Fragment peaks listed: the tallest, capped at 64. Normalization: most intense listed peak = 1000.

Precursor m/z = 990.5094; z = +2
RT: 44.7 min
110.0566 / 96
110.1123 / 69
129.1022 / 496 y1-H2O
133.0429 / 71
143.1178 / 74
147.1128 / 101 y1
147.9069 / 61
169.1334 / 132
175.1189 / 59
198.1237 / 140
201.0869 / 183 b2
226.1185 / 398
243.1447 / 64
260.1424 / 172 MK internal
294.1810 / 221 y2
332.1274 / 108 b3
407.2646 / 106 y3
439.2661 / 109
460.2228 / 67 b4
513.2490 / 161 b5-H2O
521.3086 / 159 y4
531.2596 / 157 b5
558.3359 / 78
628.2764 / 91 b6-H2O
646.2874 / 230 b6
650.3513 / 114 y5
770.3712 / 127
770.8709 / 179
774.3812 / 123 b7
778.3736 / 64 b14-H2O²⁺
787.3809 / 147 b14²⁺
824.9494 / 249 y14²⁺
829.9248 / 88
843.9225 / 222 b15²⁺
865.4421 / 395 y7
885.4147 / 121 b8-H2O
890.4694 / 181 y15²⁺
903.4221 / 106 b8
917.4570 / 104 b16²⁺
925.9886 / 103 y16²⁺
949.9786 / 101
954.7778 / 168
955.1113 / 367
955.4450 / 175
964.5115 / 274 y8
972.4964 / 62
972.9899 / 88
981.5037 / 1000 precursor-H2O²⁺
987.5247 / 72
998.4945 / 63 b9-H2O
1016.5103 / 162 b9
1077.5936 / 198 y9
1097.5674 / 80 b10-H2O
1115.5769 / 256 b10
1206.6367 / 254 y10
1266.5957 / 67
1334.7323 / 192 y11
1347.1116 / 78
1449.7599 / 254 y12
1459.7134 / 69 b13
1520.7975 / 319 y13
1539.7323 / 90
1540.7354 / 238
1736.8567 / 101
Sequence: EAMKADKEIVSQENLFK
Confidence in the match: confident
Mods: none; Precursor error: +0.4 ppm; Bonds covered: 15 of 16; Source protein: Carboxy-terminal-processing protease (prc2, A0AA86DYI4); Taxon: Sulfurospirillum multivorans; Neutral mass: 1979.004 Da

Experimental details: Species in the dataset: Sulfurospirillum multivorans and Sulfurospirillum cavolei NBRC 109482. Recorded for this sample: material: cells; extract: crude extract, short SDS gel cleanup. For digestion, trypsin was used. Fragmentation by HCD; spectra measured on Orbitrap Fusion.